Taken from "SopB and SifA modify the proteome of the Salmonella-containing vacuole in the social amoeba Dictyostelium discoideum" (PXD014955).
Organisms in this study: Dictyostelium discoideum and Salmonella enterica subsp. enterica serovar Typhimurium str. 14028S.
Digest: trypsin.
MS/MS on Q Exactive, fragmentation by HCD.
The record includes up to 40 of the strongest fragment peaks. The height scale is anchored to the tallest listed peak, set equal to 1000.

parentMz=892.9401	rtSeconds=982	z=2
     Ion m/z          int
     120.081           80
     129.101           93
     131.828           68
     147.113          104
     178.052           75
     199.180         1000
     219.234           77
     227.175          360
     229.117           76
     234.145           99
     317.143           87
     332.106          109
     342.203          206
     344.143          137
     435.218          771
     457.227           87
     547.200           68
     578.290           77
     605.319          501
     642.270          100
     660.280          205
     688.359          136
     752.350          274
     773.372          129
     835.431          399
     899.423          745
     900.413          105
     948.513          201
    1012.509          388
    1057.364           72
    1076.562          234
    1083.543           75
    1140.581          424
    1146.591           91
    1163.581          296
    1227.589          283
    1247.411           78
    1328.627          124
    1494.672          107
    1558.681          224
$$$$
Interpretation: ILDDTSGAIFM(+15.99)GISNSK
Conf.: 0.99
Modified residues: oxidation on M11; Elemental formula: C76H125N19O28S; Calculated mass: 1783.8662 Da; Bond coverage: 13 of 16; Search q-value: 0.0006; Source protein: PDZ domain-containing protein (sort1, Q54GL5); Position in protein: 279-295; Stretches of unproven order: G12-I13, S14-N15
Annotation: 199.180 (a2); 435.218 (y4); 899.423 (y8); 605.319 (y6); 1140.581 (y11); 835.431 (y8-CH4SO); 1012.509 (y9); 227.175 (b2); 1227.589 (y12); 752.350 (y7); 1076.562 (y11-CH4SO); 1558.681 (y15); 342.203 (b3); 948.513 (y9-CH4SO); 344.143 (internal LDD); 688.359 (y7-CH4SO); 773.372 (b8); 1328.627 (y13); 332.106 (internal DDT); 147.113 (y1); 234.145 (y2); 129.101 (y1-H2O); 457.227 (b4); 317.143 (internal TSGA); 120.081 (F immonium); 229.117 (internal LD); 1083.543 (y10)